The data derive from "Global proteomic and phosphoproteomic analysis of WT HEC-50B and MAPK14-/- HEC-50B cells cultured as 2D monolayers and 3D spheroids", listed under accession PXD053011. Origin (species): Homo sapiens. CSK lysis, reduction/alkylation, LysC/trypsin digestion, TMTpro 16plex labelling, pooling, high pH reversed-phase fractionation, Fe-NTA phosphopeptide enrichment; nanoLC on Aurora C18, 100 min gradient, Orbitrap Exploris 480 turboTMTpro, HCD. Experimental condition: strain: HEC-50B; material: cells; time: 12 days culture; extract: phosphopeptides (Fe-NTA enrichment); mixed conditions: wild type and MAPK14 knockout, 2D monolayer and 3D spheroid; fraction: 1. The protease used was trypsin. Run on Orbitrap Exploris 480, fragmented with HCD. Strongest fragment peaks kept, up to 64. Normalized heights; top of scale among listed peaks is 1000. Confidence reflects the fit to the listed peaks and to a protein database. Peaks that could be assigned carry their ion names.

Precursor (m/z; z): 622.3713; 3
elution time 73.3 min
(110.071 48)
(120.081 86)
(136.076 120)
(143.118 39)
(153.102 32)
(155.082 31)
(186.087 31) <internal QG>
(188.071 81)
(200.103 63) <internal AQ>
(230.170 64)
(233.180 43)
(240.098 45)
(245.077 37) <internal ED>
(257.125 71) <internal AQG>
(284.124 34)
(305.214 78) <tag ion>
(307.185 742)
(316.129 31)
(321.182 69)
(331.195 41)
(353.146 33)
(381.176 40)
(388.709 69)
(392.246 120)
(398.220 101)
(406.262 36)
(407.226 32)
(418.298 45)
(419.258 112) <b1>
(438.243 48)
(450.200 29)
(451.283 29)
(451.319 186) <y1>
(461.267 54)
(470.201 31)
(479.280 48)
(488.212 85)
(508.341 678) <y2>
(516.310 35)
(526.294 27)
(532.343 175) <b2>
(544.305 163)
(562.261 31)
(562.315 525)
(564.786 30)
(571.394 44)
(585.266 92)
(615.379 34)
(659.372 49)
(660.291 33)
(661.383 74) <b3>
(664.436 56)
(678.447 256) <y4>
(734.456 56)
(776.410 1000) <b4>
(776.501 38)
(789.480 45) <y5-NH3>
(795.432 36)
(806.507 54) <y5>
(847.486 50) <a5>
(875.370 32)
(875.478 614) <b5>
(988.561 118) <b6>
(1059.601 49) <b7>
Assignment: [TMTpro]-NIEDVIAQGIGK[TMTpro] (confidence 99%)
Precursor error: +0.3 ppm
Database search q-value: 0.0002
Taxon: Homo sapiens